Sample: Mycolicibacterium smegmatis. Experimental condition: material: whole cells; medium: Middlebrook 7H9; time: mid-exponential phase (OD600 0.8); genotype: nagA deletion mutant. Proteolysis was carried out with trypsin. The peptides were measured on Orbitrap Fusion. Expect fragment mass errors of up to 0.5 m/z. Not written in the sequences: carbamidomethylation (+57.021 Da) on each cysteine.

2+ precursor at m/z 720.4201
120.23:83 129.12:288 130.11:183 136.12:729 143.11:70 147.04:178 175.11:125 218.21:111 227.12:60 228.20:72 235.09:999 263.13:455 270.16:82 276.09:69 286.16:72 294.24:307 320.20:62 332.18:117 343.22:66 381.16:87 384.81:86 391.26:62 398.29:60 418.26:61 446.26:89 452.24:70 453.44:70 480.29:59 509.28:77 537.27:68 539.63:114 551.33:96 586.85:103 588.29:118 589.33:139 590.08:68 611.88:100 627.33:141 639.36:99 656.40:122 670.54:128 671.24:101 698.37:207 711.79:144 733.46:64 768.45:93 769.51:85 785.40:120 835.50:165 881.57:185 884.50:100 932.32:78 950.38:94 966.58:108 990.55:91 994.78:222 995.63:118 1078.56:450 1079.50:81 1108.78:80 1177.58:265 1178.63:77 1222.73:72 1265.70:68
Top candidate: IRQLQELLNNAK (prob. 99%)
Mods: none
Elemental formula: C62H110N20O19
Calculated mass: 1438.8256 Da
Intensity explained: 24%
Backbone bonds with an ion: 9 of 11
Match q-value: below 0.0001
Source protein: Transcription elongation factor GreA (greA, A0R2X1)
Stretches of unproven order: I1-R2, L4-Q5
Labelled peaks: {"129.12": "y1-H2O", "994.78": "b8", "881.57": "b7", "147.04": "y1", "711.79": "prec-H2O++", "995.63": "b8 M+1", "332.18": "y3", "218.21": "y2", "639.36": "b5", "768.45": "b6", "446.26": "y4", "381.16": "b3-NH3", "384.81": "b6++", "270.16": "b2", "1108.78": "b9", "1222.73": "b10", "1265.70": "a11", "398.29": "b3"}